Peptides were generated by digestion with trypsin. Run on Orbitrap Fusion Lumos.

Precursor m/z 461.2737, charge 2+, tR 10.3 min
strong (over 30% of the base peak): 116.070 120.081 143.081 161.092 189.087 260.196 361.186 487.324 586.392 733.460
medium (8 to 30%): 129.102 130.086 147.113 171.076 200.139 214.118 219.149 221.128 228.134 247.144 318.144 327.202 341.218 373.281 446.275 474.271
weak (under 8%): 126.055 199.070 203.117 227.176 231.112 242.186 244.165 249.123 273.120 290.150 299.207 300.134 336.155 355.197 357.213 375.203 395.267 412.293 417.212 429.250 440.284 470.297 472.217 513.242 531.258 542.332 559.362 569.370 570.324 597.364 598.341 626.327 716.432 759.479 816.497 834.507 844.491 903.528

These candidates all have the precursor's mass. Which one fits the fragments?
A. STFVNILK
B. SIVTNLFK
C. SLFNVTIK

A (STFVNILK).

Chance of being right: 99%
Annotated peaks: imm(F) at 120.081, y1-H2O at 129.102, y1-NH3 at 130.086, y1 at 147.113, a2 at 161.092, b2-H2O at 171.076, b2 at 189.087, int(NI-CO) at 200.139, int(VN) at 214.118, int(FV-CO) at 219.149, int(TF-CO) at 221.128, int(IL) at 227.176, int(NI) at 228.134, int(TF-H2O) at 231.112, y2-H2O at 242.186, y4++ at 244.165, int(FV) at 247.144, int(TF) at 249.123, y2 at 260.196, b3-H2O at 318.144, int(VNI) at 327.202, b3 at 336.155, int(NIL) at 341.218, int(FVN) at 361.186, y3 at 373.281, b4-H2O at 417.212, int(VNIL) at 440.284, y4-NH3 at 470.297, int(FVNI) at 474.271, y4 at 487.324, b5-H2O at 531.258, y5-NH3 at 569.370, y5 at 586.392, y6-NH3 at 716.432, y6 at 733.460, y7-H2O at 816.497, y7 at 834.507